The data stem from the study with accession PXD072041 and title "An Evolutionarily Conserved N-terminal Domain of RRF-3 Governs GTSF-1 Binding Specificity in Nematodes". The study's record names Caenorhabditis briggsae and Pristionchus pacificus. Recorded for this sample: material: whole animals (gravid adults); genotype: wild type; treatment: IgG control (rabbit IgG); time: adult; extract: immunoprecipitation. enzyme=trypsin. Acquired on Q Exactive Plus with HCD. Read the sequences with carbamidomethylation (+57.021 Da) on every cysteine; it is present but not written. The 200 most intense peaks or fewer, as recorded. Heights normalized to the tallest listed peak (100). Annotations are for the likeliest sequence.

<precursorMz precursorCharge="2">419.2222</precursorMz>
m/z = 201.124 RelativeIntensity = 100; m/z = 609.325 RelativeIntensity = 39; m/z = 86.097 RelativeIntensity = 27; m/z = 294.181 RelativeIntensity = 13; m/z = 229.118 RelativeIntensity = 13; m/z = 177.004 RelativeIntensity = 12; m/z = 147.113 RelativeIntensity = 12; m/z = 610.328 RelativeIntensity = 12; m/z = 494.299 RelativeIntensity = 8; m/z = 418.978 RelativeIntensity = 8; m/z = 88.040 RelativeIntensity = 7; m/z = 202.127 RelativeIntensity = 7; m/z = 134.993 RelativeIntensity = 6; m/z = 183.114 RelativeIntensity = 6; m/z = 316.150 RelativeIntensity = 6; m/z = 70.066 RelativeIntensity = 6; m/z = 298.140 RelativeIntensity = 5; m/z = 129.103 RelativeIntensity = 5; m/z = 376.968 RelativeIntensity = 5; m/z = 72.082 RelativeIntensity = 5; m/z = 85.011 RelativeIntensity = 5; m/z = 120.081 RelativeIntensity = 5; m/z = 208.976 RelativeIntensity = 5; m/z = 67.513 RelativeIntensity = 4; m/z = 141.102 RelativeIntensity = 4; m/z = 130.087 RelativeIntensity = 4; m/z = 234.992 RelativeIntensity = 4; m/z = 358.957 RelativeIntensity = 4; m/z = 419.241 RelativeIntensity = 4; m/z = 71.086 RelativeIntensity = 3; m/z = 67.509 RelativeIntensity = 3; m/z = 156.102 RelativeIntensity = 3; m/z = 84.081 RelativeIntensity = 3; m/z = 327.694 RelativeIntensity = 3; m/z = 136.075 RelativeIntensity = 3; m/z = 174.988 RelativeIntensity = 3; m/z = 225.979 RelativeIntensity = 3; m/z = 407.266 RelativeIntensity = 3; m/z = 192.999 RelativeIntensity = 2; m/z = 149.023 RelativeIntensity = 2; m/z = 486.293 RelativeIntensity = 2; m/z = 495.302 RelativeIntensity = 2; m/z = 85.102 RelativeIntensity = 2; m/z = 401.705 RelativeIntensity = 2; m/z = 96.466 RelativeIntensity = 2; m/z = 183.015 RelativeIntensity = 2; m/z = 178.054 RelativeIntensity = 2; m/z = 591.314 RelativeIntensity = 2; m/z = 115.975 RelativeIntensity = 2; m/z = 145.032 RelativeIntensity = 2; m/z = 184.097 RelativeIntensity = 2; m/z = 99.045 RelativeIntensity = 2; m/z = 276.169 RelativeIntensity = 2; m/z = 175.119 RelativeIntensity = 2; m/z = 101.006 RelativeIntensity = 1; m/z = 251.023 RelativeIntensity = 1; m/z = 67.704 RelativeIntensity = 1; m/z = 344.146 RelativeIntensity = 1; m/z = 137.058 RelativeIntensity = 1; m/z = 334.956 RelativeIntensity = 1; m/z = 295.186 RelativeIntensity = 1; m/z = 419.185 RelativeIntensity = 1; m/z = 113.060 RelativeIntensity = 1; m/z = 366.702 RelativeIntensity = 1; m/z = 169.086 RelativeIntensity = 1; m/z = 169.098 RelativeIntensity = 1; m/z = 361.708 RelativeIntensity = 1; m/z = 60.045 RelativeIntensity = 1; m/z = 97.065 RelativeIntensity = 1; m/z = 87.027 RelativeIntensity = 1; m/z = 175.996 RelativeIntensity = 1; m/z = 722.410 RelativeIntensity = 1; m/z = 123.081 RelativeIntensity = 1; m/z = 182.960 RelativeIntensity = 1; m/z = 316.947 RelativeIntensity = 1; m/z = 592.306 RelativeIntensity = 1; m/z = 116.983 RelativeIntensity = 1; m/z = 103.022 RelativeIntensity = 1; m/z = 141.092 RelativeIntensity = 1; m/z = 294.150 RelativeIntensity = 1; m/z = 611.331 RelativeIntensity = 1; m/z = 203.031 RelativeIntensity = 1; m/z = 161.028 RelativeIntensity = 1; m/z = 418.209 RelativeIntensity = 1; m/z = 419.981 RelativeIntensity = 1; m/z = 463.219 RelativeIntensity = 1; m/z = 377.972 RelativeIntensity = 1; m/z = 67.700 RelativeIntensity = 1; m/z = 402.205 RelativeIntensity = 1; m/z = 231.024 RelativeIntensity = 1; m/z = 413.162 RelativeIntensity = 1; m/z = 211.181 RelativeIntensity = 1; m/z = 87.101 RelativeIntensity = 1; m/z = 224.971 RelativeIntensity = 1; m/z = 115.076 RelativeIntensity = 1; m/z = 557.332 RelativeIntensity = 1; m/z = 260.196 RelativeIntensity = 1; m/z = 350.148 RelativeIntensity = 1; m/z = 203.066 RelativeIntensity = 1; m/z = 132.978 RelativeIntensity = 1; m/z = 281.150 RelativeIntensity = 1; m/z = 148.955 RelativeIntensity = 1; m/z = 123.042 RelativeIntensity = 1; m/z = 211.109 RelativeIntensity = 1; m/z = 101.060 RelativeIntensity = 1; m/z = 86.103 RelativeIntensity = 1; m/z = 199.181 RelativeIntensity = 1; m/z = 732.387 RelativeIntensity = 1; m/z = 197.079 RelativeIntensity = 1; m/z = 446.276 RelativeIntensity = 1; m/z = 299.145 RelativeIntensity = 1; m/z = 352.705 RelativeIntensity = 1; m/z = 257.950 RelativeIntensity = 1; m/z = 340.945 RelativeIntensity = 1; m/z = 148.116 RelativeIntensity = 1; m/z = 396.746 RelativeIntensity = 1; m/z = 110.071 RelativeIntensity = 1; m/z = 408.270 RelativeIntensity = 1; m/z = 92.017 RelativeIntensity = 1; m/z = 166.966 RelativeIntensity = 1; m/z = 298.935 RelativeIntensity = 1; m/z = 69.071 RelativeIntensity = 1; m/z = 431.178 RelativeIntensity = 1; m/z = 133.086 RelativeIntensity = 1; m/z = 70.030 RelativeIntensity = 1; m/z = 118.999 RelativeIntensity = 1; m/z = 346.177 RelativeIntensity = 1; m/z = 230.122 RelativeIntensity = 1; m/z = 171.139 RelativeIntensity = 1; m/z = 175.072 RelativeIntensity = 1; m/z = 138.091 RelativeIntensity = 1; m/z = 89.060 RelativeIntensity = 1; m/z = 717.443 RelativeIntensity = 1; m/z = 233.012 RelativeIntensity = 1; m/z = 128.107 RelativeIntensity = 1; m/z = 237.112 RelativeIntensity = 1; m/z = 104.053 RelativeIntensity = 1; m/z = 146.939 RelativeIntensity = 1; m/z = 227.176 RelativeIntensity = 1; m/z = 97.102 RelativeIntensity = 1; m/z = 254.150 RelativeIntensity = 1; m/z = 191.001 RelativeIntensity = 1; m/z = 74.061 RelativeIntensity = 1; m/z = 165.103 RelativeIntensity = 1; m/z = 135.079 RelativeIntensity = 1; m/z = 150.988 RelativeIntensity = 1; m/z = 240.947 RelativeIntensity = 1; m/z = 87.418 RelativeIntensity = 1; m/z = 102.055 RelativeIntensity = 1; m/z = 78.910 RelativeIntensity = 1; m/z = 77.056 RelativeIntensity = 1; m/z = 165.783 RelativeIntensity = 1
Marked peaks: 147.11 (y1 +K), 294.18 (y2 +F), 407.27 (y3 +L), 494.30 (y4 +S), 609.33 (y5 +D), 722.41 (y6 +L), 361.71 (y6^2), 229.12 (b2 +DL), 344.15 (b3 +D), 431.18 (b4 +S), 129.10 (y1-18), 130.09 (y1-17), 276.17 (y2-18), 591.31 (y5-18), 352.71 (y6-18^2), 211.11 (b2-18), 88.04 (a1), 201.12 (a2), 316.15 (a3), 175.07 (int(DS-28)), 203.07 (int(DS)), 463.22 (int(DSLF)), 60.05 (immonium S), 84.08 (immonium K-17), 86.10 (immonium L/I), 120.08 (immonium F), 87.10 (immonium L/I+i), 148.12 (y1+i), 202.13 (a2+i), 230.12 (b2+i), 295.19 (y2+i), 408.27 (y3+i), 495.30 (y4+i), 610.33 (y5+i), 611.33 (y5+2i)
Best match: DLDSLFK, probability 0.99
PTMs: none
Precursor error: +2.2 ppm
Cleavages seen: 6 of 6
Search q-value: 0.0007
Protein: BOS complex subunit NCLN (WBGene00278535, A0A2A6C4P3)
Protein's organism: Pristionchus pacificus
Precursor neutral mass: 836.430 Da